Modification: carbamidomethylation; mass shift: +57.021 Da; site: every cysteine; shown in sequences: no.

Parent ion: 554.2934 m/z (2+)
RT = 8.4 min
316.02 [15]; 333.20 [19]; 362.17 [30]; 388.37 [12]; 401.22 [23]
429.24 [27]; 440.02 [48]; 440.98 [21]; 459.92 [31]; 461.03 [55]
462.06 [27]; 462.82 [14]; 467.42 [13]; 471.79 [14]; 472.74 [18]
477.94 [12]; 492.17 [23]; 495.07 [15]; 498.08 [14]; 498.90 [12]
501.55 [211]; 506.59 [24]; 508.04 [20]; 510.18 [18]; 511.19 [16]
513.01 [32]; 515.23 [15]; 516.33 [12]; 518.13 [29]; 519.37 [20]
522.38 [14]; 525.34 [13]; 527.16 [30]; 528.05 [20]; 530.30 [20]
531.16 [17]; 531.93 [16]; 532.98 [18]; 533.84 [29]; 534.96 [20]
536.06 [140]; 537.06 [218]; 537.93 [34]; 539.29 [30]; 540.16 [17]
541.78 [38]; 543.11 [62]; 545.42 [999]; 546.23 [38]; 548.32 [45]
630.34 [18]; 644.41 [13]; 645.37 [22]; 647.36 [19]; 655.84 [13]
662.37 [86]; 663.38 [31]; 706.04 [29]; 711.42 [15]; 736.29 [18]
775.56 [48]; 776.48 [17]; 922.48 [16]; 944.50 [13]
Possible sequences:
- QGFLNSVNTK (confidence 99%)
Elemental formula: C48H78N14O16
Calculated monoisotopic mass: 1106.5720 Da
Intensity explained: 43%
Species: Mus musculus
Neutral mass: 1106.572 Da
Order taken from the database: Q1-F3, S6-V7, N8-K10
Fragment matches: {"y3": 362.17, "b4-NH3": 429.24, "prec-H2O++": 545.42, "y5": 548.32, "y6-NH3": 645.37, "y6": 662.37, "y6 13C": 663.38, "y7": 775.56, "y7 13C": 776.48}

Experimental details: Sample source (organism): Mus musculus. The sample: strain: Neuro2a; material: cells; treatment: biotin; extract: streptavidin pull-down, SDS-PAGE gel slice, in-gel trypsin digest; method: nanoLC C18, LTQ-Orbitrap Velos Pro, data-dependent CID. For digestion, trypsin was used. Fragment tolerance: 0.5 m/z.